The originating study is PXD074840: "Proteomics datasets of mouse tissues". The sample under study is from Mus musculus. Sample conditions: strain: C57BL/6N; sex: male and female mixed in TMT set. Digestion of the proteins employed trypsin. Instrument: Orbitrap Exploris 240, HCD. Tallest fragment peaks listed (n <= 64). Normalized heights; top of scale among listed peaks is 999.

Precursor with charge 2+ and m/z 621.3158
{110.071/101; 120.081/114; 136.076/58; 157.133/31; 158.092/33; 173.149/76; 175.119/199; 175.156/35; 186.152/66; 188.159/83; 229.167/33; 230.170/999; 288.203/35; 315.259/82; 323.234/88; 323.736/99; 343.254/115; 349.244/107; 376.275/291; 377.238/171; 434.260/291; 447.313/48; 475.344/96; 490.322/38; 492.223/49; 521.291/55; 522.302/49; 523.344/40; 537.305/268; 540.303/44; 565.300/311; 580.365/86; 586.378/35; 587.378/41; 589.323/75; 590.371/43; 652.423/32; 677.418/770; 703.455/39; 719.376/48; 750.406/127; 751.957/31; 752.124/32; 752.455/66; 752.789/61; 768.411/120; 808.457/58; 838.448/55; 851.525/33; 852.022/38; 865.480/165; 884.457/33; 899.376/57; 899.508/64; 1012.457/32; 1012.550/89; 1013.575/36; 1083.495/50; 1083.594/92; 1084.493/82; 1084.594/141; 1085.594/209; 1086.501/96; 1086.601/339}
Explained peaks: y1 (175.12), y4 (492.22), y7 (899.38), b1 (343.25), b2 (490.32), b4 (750.41), y1-NH3 (158.09), a1 (315.26), Imm-F (120.08), intact tag (230.17)
Hits:
1. [TMT6plex]-LFMEMADR (confidence 0.90)
PTMs: a TMT 6/10/11-plex tag on the N-terminus
Calculated mass: 1240.6147 Da
Error: +1.9 ppm
Backbone bonds with an ion: 4 of 7
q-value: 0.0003
Organism: Mus musculus
Apparently also in the isolation window: [TMT6plex]-FGMPGFK[TMT6plex], charge 2, m/z 621.36; its peaks: y1 (376.28), b2 (434.26), y2 (523.34), b3 (565.30), y3 (580.37), y4 (677.42), b5 (719.38), y5 (808.46), y6 (865.48)